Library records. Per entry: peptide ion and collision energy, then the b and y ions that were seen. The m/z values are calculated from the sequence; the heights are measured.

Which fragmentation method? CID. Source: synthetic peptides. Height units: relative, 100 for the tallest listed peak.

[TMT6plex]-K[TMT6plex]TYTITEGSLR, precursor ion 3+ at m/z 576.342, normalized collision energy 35
175.119	7	y1
288.203	3	y2
294.218	11	b1++
344.742	17	b2++
375.235	1	y3
426.273	36	b3++
432.257	58	y4
476.797	49	b4++
533.339	49	b5++
561.299	100	y5
583.863	26	b6++
587.428	3	b1
648.384	78	b7++
662.347	30	y6
676.895	50	b8++
688.476	2	b2
720.411	78	b9++
775.431	21	y7
776.953	27	b10++
851.539	2	b3
876.479	28	y8
952.587	4	b4
1039.542	7	y9
1065.671	3	b5
1140.589	11	y10

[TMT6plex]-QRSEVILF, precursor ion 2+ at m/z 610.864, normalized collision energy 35
279.170	5	y2
358.229	3	b1
365.706	14	b4++
415.240	18	b5++
432.253	2	y7++
471.782	69	b6++
514.330	13	b2
528.324	100	b7++
601.362	17	b3
730.405	3	b4
829.473	8	b5
863.499	1	y7
942.557	22	b6
1055.641	3	b7

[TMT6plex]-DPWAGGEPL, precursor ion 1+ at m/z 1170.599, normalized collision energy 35
345.197	4	b1
628.329	9	b3
699.366	14	b4
756.388	7	b5
813.409	13	b6
826.409	16	y8
942.452	100	b7
1039.505	3	b8

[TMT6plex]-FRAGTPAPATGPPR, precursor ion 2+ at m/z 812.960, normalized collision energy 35
272.172	4	y2
348.195	1	y7++
369.224	10	y3
377.239	23	b1
383.714	2	y8++
426.246	16	y4
465.772	7	b7++
482.764	3	y10++
511.275	2	y11++
514.298	10	b8++
527.294	13	y5
533.340	35	b2
546.793	5	y12++
549.817	12	b9++
598.331	12	y6
600.340	15	b10++
604.377	19	b3
624.844	22	y13++
628.851	53	b11++
661.398	15	b4
677.377	38	b12++
695.383	35	y7
725.904	51	b13++
762.446	39	b5
766.421	14	y8
859.499	5	b6
863.473	82	y9
930.536	45	b7
964.521	17	y10
1021.543	49	y11
1027.589	5	b8
1092.580	100	y12
1098.626	21	b9
1199.673	20	b10
1248.681	12	y13
1256.695	60	b11
1353.748	4	b12
1450.800	27	b13

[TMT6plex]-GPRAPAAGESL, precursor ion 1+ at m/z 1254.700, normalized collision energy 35
540.346	16	b3
611.383	13	b4
644.325	2	y7
715.362	2	y8
779.473	4	b6
850.510	4	b7
871.463	2	y9
907.531	11	b8
968.516	16	y10
1036.574	100	b9
1123.606	17	b10

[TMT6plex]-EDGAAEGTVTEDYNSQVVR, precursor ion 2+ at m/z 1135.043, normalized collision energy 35
359.213	7	b1
474.240	50	b2
531.261	9	b3
588.346	3	y5
602.298	21	b4
655.323	1	y11++
673.335	21	b5
702.389	6	y6
802.378	42	b6
859.399	9	b7
865.453	100	y7
960.447	22	b8
980.480	26	y8
1059.516	17	b9
1109.522	7	y9
1160.563	5	b10
1210.570	25	y10
1289.606	15	b11
1309.638	10	y11
1404.633	55	b12
1410.686	9	y12
1467.707	44	y13
1567.696	4	b13
1596.750	11	y14
1667.787	10	y15
1681.739	3	b14
1738.824	4	y16
1768.771	2	b15
1795.846	41	y17
1896.830	2	b16
1910.873	6	y18
1995.898	1	b17

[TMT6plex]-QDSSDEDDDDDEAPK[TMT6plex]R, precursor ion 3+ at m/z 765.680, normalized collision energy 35
315.218	4	y3++
350.737	38	y4++
358.229	8	b1
415.258	65	y5++
473.256	100	b2
530.285	57	y7++
532.377	1	y2
560.288	5	b3
587.799	57	y8++
629.430	7	y3
645.312	33	y9++
647.320	7	b4
700.467	5	y4
702.826	7	y10++
824.860	4	y12++
829.509	4	y5
868.376	4	y13++
891.389	9	b6
911.892	24	y14++
944.536	2	y6
969.406	12	y15++
1006.416	22	b7
1059.563	3	y7
1060.961	11	b15++
1121.443	21	b8
1174.590	1	y8
1236.470	18	b9
1351.497	15	b10
1466.524	16	b11
1595.567	6	b12
1666.604	2	b13

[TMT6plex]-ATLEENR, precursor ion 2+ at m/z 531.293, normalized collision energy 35
175.119	10	y1
274.127	1	y4++
289.162	71	y2
301.207	8	b1
402.255	12	b2
418.204	27	y3
515.339	26	b3
547.247	4	y4
644.382	58	b4
660.331	7	y5
761.379	15	y6
773.424	100	b5
887.467	21	b6

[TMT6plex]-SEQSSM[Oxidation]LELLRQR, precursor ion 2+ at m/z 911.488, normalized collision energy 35
303.178	7	y2
446.245	30	b2
459.279	11	y3
572.363	4	y4
574.303	11	b3
661.335	15	b4
685.447	100	y5
688.869	52	y11++
748.367	15	b5
753.391	7	y12++
760.403	11	b11++
814.489	7	y6
824.432	30	b12++
895.403	22	b6
927.573	7	y7
1008.487	7	b7
1074.609	26	y8
1137.530	52	b8
1161.641	11	y9
1248.673	4	y10
1250.614	7	b9
1363.698	7	b10
1376.731	7	y11
1519.799	11	b11
1647.857	22	b12

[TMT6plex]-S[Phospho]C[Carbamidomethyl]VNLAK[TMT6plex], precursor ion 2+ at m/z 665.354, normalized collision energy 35
376.276	44	y1
387.258	1	y5++
397.169	13	b1
447.313	20	y2
467.273	1	y6++
557.199	2	b2
560.397	18	y3
656.268	100	b3
674.440	13	y4
770.311	10	b4
773.508	16	y5
883.395	12	b5
933.539	22	y6
954.432	19	b6

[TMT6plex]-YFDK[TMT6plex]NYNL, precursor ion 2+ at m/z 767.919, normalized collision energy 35
393.234	9	b1
506.797	4	b4++
540.302	5	b2
563.818	10	b5++
645.350	15	b6++
655.329	71	b3
702.372	100	b7++
880.509	57	y5
995.536	7	y6
1012.587	2	b4
1126.630	2	b5
1142.604	12	y7
1289.693	1	b6

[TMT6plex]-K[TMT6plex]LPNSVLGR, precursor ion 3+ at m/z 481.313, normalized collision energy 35
173.116	1	y3++
175.119	13	y1
232.140	4	y2
294.218	81	b1++
345.224	10	y3
350.760	94	b2++
371.714	5	y7++
399.286	4	b3++
428.256	1	y8++
444.293	10	y4
456.308	39	b4++
499.824	60	b5++
531.325	18	y5
549.358	100	b6++
587.428	8	b1
605.900	76	b7++
634.411	88	b8++
645.368	19	y6
700.512	8	b2
742.421	83	y7
855.505	13	y8

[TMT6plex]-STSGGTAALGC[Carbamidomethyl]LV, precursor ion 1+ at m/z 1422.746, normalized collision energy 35
418.250	2	b2
505.282	8	b3
561.307	2	y5
562.303	7	b4
619.325	18	b5
632.344	4	y6
703.381	5	y7
720.373	39	b6
791.410	82	b7
861.450	1	y9
862.447	100	b8
918.471	2	y10
975.531	82	b9
1005.503	5	y11
1032.552	19	b10
1192.583	39	b11
1305.667	15	b12